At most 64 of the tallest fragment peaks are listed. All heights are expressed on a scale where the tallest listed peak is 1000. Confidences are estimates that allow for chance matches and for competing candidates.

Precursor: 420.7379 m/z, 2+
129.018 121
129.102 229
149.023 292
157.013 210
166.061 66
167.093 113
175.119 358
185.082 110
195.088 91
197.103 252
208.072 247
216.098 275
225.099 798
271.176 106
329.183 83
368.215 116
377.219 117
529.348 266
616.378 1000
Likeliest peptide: SHSQIIR 98%
Elemental formula: C35H61N13O11; Calculated monoisotopic mass: 839.4613 Da; Precursor error: -0.1 ppm; Matched intensity: 69%; Cleavages seen: 4 of 6; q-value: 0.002; From protein: Probable beta-glucosidase A (bglA, Q4WJJ3); Location: 398-404; Measured neutral mass: 839.461 Da; Residues whose order the peaks leave open: Q4-I6
Annotated peaks:
175.12 → y1
197.10 → a2
216.10 → SQ internal
225.10 → b2
271.18 → y2-NH3
329.18 → SQI internal
368.22 → y6-H2O++
377.22 → y6++
529.35 → y4
616.38 → y5

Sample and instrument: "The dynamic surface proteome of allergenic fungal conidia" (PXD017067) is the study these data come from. The study profiles surface-exposed and secreted proteins of allergenic fungal conidia by trypsin shaving, comparing the Aspergillus fumigatus surface proteome across growth temperatures and germination stages, and extends the comparison to Alternaria alternata, Penicillium rubens and Cladosporium herbarum. Recorded for this sample: material: resting conidia. The protease here was trypsin. Mass spectrometer: Q Exactive.